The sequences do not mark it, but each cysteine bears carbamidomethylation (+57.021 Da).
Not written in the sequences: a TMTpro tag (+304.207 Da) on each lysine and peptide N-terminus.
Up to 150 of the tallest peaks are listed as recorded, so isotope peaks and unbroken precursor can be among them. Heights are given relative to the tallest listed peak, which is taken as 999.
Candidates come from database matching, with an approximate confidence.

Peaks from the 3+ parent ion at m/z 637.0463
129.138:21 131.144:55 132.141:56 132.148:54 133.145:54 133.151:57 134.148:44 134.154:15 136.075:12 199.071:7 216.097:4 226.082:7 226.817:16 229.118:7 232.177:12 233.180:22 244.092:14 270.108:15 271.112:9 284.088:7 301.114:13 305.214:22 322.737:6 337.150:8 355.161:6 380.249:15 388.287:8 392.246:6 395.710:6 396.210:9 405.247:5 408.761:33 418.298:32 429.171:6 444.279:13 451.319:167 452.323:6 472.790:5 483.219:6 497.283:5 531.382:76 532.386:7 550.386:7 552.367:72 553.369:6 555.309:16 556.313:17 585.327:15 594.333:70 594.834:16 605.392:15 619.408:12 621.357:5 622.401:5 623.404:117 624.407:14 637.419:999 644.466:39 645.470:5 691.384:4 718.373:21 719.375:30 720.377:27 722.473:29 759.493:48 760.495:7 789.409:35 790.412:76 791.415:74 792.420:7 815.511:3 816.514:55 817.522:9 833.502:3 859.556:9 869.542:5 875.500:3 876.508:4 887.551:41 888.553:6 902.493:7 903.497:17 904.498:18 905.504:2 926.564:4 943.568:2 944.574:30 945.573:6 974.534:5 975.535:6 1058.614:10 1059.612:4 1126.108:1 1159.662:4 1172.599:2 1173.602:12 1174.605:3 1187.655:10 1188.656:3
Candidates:
- LILDGAGNEVATK [99%]
Formula: C72[13C]14H147N17[15N]4O26
Calculated mass: 1908.1177 Da
Cleavages seen: 12 of 12
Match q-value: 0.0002
Species: Bdellovibrio bacteriovorus
Observed mass: 1908.117 Da
Assignments:
y1	451.319
y2	552.367
y3	623.404
y4	722.473
b1	418.298
b2	531.382
b3	644.466
b4	759.493
b5	816.514
b6	887.551
b7	944.574
b8	1058.614
b9	1187.655
y3-H2O	605.392
y5-H2O	833.502
b6-H2O	869.542
b7-H2O	926.564
a6	859.556
a9	1159.662
int. NE-CO	216.097
int. NE-H2O	226.082
int. LD	229.118
int. NE	244.092
int. GNE	301.114
cleaved tag	305.214
reporter ion	129.138
reporter ion	131.144
reporter ion	132.141
reporter ion	132.148
reporter ion	133.145
reporter ion	133.151
reporter ion	134.148
reporter ion	134.154
y1 isotope	452.323
b2 isotope	532.386
y2 isotope	553.369
y3 isotope	624.407
b3 isotope	645.470
b4 isotope	760.495
b5 isotope	817.522
b6 isotope	888.553
b7 isotope	945.573
b8 isotope	1059.612
b9 isotope	1188.656

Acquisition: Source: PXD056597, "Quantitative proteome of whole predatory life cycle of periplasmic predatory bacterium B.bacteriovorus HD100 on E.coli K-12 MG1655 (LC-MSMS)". Source species: Bdellovibrio bacteriovorus HD100. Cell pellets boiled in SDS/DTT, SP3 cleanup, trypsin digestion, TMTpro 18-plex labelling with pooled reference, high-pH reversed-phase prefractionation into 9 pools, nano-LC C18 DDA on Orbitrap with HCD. The sample: strain: HD100 and K-12 MG1655; material: cell pellet; genotype: wild type; medium: Ca/HEPES buffer. Proteolytic enzyme: trypsin. Which instrument? Orbitrap Fusion Lumos.